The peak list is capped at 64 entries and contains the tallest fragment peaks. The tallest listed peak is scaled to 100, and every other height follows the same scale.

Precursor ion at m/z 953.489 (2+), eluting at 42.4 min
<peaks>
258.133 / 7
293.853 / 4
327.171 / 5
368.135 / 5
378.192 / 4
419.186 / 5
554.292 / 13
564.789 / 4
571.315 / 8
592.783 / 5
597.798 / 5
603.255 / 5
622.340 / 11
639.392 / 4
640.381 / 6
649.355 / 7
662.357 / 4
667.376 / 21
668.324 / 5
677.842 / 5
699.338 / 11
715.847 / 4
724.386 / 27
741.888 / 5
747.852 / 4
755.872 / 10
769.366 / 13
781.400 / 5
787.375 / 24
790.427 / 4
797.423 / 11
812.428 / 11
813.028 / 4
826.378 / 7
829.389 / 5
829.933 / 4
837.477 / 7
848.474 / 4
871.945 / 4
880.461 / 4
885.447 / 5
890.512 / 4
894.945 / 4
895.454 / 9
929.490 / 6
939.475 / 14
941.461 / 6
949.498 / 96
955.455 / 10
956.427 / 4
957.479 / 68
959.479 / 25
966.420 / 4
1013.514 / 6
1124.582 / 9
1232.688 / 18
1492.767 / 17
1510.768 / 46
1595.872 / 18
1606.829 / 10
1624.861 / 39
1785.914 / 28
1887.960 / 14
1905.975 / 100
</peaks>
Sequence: EKNC(cam)AALGIPAGTNIIYT (confidence 99%)
Modifications: carbamidomethylation on C4
Elemental formula: C83H136N22O27S
Cleavages seen: 9 of 17
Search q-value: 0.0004
Source protein: TonB-dependent outer membrane receptor ChvT (chvT, A0A0H3CCA6)
Measured neutral mass: 1904.963 Da
Termini: one end was not made by the enzyme
Residues whose order the peaks leave open: E1-A5, G8-I9, P10-A11, T13-N14, Y17-T18
Fragment matches:
<peaks>
258.133 / 7 ?
293.853 / 4 ?
327.171 / 5 ?
368.135 / 5 ?
378.192 / 4 ?
419.186 / 5 ?
554.292 / 13 int(PAGTNI)
564.789 / 4 ?
571.315 / 8 ?
592.783 / 5 ?
597.798 / 5 ?
603.255 / 5 b5
622.340 / 11 ?
639.392 / 4 ?
640.381 / 6 ?
649.355 / 7 ?
662.357 / 4 ?
667.376 / 21 ?
668.324 / 5 ?
677.842 / 5 ?
699.338 / 11 b14++
715.847 / 4 ?
724.386 / 27 y6
741.888 / 5 ?
747.852 / 4 ?
755.872 / 10 ?
769.366 / 13 b7-H2O
781.400 / 5 y7
787.375 / 24 b7
790.427 / 4 ?
797.423 / 11 ?
812.428 / 11 b16++
813.028 / 4 ?
826.378 / 7 b8-H2O
829.389 / 5 ?
829.933 / 4 ?
837.477 / 7 ?
848.474 / 4 ?
871.945 / 4 ?
880.461 / 4 y17-NH3++
885.447 / 5 b17-NH3++
890.512 / 4 ?
894.945 / 4 ?
895.454 / 9 ?
929.490 / 6 a9
939.475 / 14 b9-H2O
941.461 / 6 ?
949.498 / 96 y9
955.455 / 10 ?
956.427 / 4 ?
957.479 / 68 b9
959.479 / 25 ?
966.420 / 4 ?
1013.514 / 6 ?
1124.582 / 9 ?
1232.688 / 18 y12
1492.767 / 17 b15-H2O
1510.768 / 46 b15
1595.872 / 18 ?
1606.829 / 10 b16-NH3
1624.861 / 39 ?
1785.914 / 28 ?
1887.960 / 14 ?
1905.975 / 100 p
</peaks>

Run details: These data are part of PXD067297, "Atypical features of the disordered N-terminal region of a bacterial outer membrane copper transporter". This sample is of Caulobacter vibrioides NA1000 origin. The protein sample was treated with trypsin for digestion. Instrument = timsTOF Pro.